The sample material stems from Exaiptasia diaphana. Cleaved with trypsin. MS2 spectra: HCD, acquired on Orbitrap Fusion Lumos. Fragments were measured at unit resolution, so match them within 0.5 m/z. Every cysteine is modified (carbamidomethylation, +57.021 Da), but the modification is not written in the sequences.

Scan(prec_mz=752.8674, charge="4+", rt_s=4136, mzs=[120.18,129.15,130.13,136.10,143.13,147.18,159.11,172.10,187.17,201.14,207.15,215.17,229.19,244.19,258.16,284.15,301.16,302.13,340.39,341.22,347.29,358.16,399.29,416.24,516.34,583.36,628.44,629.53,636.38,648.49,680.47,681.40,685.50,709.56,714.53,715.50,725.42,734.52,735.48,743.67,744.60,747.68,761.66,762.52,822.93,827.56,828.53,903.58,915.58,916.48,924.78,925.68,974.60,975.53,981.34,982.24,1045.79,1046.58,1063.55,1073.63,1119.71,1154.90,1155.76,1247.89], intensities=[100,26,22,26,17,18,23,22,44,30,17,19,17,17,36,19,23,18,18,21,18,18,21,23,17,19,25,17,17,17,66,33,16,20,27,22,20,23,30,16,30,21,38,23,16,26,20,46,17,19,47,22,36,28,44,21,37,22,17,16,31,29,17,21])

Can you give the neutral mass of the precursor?
Applying (m/z − 1.00728) × 4 yields 3007.440 Da.

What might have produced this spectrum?
NGEDVGEAFELSEDVKDTVFFPHVSIK (confidence 0.99)

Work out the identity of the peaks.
[(120.18, "imm. F"), (129.15, "y1-H2O"), (147.18, "y1"), (172.10, "b2"), (258.16, "b5 2+"), (284.15, "b3-NH3"), (301.16, "b3"), (347.29, "y3"), (416.24, "b4"), (583.36, "y5"), (680.47, "y6"), (681.40, "y6 isotope"), (709.56, "y12 2+"), (827.56, "y7"), (903.58, "y24 3+"), (915.58, "y16-H2O 2+"), (924.78, "y16 2+"), (974.60, "y8"), (975.53, "y8 isotope"), (981.34, "y17 2+"), (1045.79, "y18 2+"), (1073.63, "y9"), (1154.90, "y20 2+"), (1247.89, "y22 2+")]

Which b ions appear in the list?
b2, b3, b4 and b5.

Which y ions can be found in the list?
y1, y3, y5, y6, y7, y8, y9, y12, y16, y17, y18, y20, y22 and y24.

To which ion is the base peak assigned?
The identity of the m/z 120.18 peak is imm. F: the immonium ion of phenylalanine.

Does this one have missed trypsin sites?
1 missed, following K16.